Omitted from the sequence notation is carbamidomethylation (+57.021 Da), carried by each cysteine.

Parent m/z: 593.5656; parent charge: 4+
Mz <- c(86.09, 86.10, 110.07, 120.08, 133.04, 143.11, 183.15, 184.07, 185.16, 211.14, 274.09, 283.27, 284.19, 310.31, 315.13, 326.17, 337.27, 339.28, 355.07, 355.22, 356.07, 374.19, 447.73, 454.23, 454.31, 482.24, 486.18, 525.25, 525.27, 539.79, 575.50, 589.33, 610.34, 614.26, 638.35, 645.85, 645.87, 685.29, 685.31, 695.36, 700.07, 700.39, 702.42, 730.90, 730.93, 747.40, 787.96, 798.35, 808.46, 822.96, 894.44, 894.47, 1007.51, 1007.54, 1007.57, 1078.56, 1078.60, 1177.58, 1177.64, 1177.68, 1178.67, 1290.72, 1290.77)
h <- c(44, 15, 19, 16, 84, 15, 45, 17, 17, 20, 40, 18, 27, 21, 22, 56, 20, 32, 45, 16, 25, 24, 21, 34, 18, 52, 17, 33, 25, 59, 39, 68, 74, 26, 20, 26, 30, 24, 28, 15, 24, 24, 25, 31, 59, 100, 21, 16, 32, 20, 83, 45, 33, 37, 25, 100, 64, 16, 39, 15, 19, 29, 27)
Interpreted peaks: immonium H at 110.07 | b2 at 274.09 | DQA internal at 315.13 | PLD internal at 326.17 | y6(2+) at 374.19 | y7(2+) at 447.73 | PLDQ internal at 454.23 | y4 at 482.24 | PLDQA internal at 525.27 | y9(2+) at 539.79 | y10(2+) at 589.33 | y5 at 610.34 | y11(2+) at 645.87 | y19(3+) at 700.07 | y12(2+) at 702.42 | y13(2+) at 730.93 | y6 at 747.40 | b7 at 798.35 | y7 at 894.47 | y8 at 1007.54 | y9 at 1078.60 | b11-NH3 at 1177.58 | y10 at 1177.64 | y11 at 1290.72
Hits:
  [+42.0106]-ACPLDQAIGLLVAIFHKYSGR (prob. 0.99)
PTMs: acetylation on the N-terminus
Error: -7.8 ppm
Intensity explained: 46%
Bond coverage: 12 of 20
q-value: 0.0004
Source protein: Protein S100-A6 (S100A6, P06703)
Location: 2-22

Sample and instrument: Sample from Homo sapiens. The digest was prepared with trypsin. Instrument: TripleTOF 5600.